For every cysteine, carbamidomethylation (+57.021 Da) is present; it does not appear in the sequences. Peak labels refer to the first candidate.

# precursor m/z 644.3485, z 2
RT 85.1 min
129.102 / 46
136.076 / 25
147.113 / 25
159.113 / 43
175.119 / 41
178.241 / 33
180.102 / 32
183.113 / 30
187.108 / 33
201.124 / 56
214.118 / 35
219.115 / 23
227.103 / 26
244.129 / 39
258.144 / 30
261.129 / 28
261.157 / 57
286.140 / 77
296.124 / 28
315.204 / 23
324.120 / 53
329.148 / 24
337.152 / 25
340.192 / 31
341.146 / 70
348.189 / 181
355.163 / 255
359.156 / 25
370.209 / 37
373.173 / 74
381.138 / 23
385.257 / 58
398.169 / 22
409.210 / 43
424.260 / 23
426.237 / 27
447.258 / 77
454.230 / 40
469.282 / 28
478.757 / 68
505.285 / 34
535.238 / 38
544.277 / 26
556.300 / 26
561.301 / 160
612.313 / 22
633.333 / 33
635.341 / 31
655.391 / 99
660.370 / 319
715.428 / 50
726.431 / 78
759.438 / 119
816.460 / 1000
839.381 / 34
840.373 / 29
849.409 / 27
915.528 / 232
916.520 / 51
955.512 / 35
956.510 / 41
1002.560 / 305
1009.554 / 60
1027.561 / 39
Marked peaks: y1 +K = 147.113, y3 +GG = 261.157, y4 +S = 348.189, y5 +V = 447.258, y6 +N = 561.301, y7 +V = 660.370, y8 +V = 759.438, y9 +G = 816.460, y10 +V = 915.528, y11 +S = 1002.560, b3 +GDI = 286.140, b4 +S = 373.173, y1-H2O = 129.102, y2-NH3 = 187.108, y3-NH3 = 244.129, y6-NH3 = 544.277, b4-H2O = 355.163, b5-H2O = 454.230, a3 = 258.144, prec-H2O++ = 635.341, internal IS-H2O = 183.113, internal IS = 201.124, internal VN = 214.118, internal GVVN = 370.209
ID: GDISVGVVNVSGGK
Match probability: 0.99
Modified residues: none | Elemental formula: C54H94N16O20 | Monoisotopic mass: 1286.6830 Da | Explained intensity: 68% | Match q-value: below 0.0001 | Protein: Nematode Specific Peptide family (nsph-3.1, Q9XW38) | Residues: 305-318 | Protein's organism: Caenorhabditis elegans | Order not fixed by the main ion series: G1-I3

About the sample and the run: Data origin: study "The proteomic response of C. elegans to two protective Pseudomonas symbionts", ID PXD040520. Species of origin: Caenorhabditis elegans. Conditions of this sample: material: whole body; genotype: wild type; treatment: Escherichia coli OP50 (control); time: 12 h post L4 (young adult); medium: peptone-free medium plates. Proteins were subjected to digestion with trypsin. The mass spectrometer used was Orbitrap Fusion Lumos, with HCD as the fragmentation method.